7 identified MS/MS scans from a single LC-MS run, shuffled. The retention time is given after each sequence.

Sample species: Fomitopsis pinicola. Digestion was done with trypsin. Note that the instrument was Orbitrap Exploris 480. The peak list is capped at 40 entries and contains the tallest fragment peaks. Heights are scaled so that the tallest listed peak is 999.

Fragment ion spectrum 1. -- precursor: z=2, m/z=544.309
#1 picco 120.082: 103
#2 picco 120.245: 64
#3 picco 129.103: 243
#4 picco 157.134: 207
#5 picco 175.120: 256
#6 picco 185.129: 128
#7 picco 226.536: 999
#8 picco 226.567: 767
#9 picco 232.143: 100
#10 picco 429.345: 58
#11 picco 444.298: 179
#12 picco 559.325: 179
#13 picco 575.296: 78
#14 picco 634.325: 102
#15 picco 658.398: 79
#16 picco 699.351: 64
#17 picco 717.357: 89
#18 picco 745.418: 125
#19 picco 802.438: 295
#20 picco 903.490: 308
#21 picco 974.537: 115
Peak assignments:
mz,ion
175.12,y1 +R
444.30,y4 +GLV
559.33,y5 +D
658.40,y6 +V
745.42,y7 +S
802.44,y8 +G
903.49,y9 +T
974.54,y10 +A
185.13,b2 +LA
157.13,a2
Interpretation: LATGSVDGLVR
Match confidence: 99%
RT: 42.3 min

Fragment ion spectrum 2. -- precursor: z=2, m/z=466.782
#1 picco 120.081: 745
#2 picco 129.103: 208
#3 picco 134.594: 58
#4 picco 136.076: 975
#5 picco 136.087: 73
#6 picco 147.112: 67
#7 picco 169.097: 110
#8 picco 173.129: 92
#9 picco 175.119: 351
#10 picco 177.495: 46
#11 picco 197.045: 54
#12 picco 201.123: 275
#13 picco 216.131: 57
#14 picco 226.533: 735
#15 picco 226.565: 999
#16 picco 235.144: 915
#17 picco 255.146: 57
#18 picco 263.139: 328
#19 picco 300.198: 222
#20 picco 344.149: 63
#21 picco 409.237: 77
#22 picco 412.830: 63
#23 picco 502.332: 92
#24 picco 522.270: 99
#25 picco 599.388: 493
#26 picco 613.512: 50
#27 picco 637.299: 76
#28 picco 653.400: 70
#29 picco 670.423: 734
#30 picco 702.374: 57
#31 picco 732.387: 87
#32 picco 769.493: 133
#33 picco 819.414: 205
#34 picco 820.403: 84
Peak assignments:
mz,ion
175.12,y1 +R
502.33,y4 +TLI
599.39,y5 +P
300.20,y5^2
670.42,y6 +A
769.49,y7 +V
263.14,b2 +YV
653.40,y6-NH3
235.14,a2
169.10,int(AP)
136.08,immonium Y
Interpretation: YVAPTLIR
Match confidence: 99%
RT: 44.5 min

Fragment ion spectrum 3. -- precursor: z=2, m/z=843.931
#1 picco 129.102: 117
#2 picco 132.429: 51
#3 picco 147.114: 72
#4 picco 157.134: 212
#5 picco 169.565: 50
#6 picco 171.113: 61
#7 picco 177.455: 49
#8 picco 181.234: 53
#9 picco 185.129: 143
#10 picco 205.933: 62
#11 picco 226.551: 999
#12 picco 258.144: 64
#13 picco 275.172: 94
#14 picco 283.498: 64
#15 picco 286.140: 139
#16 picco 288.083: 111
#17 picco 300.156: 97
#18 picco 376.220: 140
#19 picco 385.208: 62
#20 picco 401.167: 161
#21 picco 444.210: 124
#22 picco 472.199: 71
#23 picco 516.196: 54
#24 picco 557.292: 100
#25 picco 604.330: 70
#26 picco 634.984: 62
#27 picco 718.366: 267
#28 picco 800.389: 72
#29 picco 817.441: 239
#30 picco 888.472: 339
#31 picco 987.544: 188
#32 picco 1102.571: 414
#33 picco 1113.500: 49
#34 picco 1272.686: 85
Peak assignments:
mz,ion
147.11,y1 +K
275.17,y2 +Q
376.22,y3 +T
604.33,y5 +DI
718.37,y6 +N
817.44,y7 +V
888.47,y8 +A
987.54,y9 +V
1102.57,y10 +D
1272.69,y12 +GL
185.13,b2 +LA
300.16,b3 +D
472.20,b5 +DG
129.10,y1-H2O
258.14,y2-NH3
157.13,a2
444.21,a5
171.11,int(GL)
286.14,int(DGL)
288.08,int(DDG)
385.21,int(GLDV)
401.17,int(DDGL)
Interpretation: LADDGLDVAVNDITQK
Match confidence: 99%
RT: 71.5 min

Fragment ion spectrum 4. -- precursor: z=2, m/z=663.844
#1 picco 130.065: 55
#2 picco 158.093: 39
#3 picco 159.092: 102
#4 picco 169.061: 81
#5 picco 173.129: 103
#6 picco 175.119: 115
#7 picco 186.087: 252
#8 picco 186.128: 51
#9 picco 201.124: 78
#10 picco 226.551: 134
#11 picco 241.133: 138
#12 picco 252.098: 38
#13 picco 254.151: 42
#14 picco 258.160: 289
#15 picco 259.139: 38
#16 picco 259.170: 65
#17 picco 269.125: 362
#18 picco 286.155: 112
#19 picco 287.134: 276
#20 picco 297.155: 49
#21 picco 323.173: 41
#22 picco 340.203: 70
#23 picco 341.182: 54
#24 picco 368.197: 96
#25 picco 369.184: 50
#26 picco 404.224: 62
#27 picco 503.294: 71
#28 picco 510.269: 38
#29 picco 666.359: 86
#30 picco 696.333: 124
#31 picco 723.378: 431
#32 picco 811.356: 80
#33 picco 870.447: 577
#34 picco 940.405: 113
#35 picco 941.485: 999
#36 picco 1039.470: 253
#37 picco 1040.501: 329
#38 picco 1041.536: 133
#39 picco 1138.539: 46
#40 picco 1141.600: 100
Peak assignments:
mz,ion
175.12,y1 +R
404.22,y3 +QT
503.29,y4 +V
666.36,y5 +Y
723.38,y6 +G
870.45,y7 +F
941.49,y8 +A
1141.60,y10 +TV
186.09,b2 +AN
287.13,b3 +T
169.06,b2-NH3
269.13,b3-H2O
368.20,b4-H2O
158.09,a2
259.14,a3
173.13,int(TV-CO)
201.12,int(TV)
Interpretation: ANTVAFGYVQTR
Match confidence: 99%
Probable co-eluting peptide: WVVEDGEYTAR, charge 2, m/z 662.81; its peaks: b2 286.16, y4 510.27, y6 696.33, y7 811.36, y8 940.41, y9 1039.47, y10 1138.54
RT: 47.3 min

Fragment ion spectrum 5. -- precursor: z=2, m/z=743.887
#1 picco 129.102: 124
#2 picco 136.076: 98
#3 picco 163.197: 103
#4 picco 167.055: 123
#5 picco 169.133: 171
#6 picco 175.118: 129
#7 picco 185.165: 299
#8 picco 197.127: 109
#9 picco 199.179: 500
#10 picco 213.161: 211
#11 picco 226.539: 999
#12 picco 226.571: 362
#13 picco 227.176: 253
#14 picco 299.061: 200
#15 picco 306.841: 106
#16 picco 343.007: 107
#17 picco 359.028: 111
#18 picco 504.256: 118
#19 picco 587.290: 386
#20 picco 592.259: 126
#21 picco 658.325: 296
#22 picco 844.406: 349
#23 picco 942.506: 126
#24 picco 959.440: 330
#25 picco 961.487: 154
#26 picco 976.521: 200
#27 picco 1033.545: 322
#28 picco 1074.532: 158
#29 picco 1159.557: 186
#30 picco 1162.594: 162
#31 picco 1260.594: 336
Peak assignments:
mz,ion
175.12,y1 +R
587.29,y5
658.33,y6 +A
844.41,y7 +W
959.44,y8 +D
1159.56,y10 +SI
1260.59,y11 +T
227.18,b2 +LI
199.18,a2
Interpretation: LITSIDWAPNSNR
Match confidence: 99%
RT: 64.2 min

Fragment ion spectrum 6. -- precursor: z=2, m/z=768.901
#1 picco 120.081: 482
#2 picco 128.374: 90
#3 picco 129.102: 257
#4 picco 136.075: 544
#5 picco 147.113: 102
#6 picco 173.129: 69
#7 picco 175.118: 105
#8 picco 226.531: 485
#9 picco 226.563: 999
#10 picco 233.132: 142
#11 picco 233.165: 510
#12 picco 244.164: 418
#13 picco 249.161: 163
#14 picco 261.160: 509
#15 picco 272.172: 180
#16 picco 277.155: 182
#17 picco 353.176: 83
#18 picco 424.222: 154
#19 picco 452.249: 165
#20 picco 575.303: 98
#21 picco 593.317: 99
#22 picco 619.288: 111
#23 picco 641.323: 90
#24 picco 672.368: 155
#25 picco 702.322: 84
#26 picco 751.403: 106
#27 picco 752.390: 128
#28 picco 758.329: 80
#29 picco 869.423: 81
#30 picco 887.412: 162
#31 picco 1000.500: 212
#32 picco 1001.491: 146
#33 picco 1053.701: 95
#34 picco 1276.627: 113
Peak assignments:
mz,ion
147.11,y1 +K
244.16,y2 +P
702.32,y6
887.41,y8 +NA
1000.50,y9 +L
1276.63,y11 +YL
261.16,b2 +FI
424.22,b3 +Y
129.10,y1-H2O
233.17,a2
249.16,int(IY-CO)
277.16,int(IY)
120.08,immonium F
136.08,immonium Y
Interpretation: FIYLLNADEVDPK
Match confidence: 99%
RT: 78.5 min

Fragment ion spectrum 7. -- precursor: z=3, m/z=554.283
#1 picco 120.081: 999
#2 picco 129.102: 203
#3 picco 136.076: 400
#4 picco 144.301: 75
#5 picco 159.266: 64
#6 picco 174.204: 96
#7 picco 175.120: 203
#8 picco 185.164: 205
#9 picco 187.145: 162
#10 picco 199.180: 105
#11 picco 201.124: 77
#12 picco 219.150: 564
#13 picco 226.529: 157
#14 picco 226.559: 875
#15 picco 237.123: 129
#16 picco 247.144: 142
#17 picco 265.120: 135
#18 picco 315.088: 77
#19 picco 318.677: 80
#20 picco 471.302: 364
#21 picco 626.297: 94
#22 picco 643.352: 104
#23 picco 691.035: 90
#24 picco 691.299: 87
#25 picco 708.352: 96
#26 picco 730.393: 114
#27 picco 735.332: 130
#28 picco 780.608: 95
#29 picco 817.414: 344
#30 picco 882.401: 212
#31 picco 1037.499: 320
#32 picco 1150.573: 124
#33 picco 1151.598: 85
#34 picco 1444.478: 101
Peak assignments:
mz,ion
175.12,y1 +R
471.30,y4 +PAK
643.35,y6 +GD
817.41,y8 +SS
1037.50,y10 +GY
1150.57,y11 +I
247.14,b2 +FV
219.15,a2
237.12,int(YT-CO)
265.12,int(YT)
120.08,immonium F
136.08,immonium Y
Interpretation: FVYTIGYSSGDPAKR
Match confidence: 99%
RT: 44.9 min